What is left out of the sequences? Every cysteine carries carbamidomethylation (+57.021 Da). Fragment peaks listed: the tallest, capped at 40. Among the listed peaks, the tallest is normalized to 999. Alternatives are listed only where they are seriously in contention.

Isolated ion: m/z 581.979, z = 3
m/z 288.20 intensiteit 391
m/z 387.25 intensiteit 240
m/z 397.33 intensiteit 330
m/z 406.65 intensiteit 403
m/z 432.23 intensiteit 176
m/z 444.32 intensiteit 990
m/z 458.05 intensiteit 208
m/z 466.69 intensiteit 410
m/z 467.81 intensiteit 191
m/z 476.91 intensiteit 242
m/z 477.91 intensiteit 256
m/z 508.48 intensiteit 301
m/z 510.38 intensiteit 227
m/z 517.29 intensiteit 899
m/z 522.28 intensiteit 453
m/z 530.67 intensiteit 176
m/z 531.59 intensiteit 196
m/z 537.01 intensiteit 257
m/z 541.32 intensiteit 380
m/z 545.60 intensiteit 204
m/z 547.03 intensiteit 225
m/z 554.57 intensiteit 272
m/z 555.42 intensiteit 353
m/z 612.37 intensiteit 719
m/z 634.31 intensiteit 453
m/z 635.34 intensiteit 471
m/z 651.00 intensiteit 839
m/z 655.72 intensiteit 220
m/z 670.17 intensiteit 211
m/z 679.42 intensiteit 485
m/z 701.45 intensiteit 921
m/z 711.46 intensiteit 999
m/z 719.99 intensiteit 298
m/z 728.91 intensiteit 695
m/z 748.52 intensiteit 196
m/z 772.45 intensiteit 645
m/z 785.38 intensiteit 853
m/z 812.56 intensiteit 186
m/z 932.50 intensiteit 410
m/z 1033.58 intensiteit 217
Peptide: RDGVLAVTCAQEGVIR (very high, 99%)
Elemental formula: C72H126N24O24S; Intensity explained: 70%; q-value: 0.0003; Residues whose order the peaks leave open: R1-L5, Q11-E12
Peak annotations: 711.46: b7+, 444.32: y4+, 701.45: y6+, 517.29: y9++, 785.38: b15++, 651.00: b12++, 612.37: b6+, 728.91: b14++, 772.45: y7+, 679.42: b13++, 522.28: b10++, 932.50: y8+, 466.69: y8++, 406.65: b8++, 288.20: y2+, 541.32: b5+, 719.99: b14-H2O++, 477.91: b9-H2O++, 387.25: y3+, 1033.58: y9+, 812.56: b8+

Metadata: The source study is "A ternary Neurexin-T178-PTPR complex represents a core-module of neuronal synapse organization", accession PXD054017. Species listed for the study: Mus musculus and Rattus norvegicus. Experimental condition: material: brain membrane fraction; treatment: affinity purification with anti-NRX1-3; method: Orbitrap Elite, CID top10. The enzyme used for digestion was trypsin. Fragmented by CID. MS2 resolution: low (0.5 m/z tolerance).